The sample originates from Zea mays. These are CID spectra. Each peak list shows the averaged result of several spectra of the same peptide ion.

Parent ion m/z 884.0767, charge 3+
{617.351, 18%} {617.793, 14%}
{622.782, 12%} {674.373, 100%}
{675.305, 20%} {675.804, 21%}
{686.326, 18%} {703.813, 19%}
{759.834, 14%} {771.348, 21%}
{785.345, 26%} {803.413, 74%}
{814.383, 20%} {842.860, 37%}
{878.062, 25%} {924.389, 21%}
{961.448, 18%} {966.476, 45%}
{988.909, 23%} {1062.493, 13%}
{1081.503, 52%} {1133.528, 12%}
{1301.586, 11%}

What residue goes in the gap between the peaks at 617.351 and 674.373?
With a residue mass of 57.021, glycine (G) matches the gap of 57.022.

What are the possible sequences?
EKEGLEQFTATDGYDYEGGSNVLK
Confidence: 0.99

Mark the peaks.
617.351 is y6; 617.793 is b11^2; 622.782 is y11^2; 674.373 is y7; 675.305 is b12^2; 675.804 is b12^2 13C; 686.326 is b6; 703.813 is b13^2; 785.345 is b14^2; 803.413 is y8; 814.383 is b7; 842.860 is b15^2; 878.062 is prec-H2O^3; 924.389 is b16^2; 961.448 is b8; 966.476 is y9; 988.909 is b17^2; 1062.493 is b9; 1081.503 is y10; 1133.528 is b10; 1301.586 is y12

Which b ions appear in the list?
b6, b7, b8, b9, b10, b11, b12, b13, b14, b15, b16 and b17.

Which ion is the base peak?
Peak at m/z 674.373, assigned y7: the last 7 residues (GGSNVLK), charge 1+.

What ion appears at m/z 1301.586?
For m/z 1301.586, the assignment is y12: the last 12 residues (GYDYEGGSNVLK), charge 1+.

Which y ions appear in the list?
y6, y7, y8, y9, y10, y11 and y12.